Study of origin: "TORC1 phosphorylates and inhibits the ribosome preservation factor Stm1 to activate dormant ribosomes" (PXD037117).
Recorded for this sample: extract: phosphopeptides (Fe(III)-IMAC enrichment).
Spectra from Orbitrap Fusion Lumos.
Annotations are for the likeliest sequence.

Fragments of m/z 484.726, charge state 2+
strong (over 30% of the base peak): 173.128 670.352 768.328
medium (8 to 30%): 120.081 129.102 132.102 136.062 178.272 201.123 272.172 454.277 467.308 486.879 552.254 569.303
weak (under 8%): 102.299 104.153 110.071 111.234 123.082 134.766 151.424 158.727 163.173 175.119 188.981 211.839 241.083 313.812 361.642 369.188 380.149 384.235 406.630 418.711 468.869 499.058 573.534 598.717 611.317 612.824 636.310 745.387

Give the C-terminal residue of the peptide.
R (arginine).

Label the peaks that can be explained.
175.12 → y1
272.17 → y2
552.25 → y4
768.33 → y6
201.12 → b2
454.28 → y4-98
569.30 → y5-98
670.35 → y6-98
173.13 → a2

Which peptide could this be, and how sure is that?
SITDIS(ph)PR (almost certain, 99%)

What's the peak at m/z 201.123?
The peak at m/z 201.123 is the ion b2, which here means the first 2 residues (SI), charge 1+.

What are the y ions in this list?
y1, y2, y4 and y6.

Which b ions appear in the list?
b2.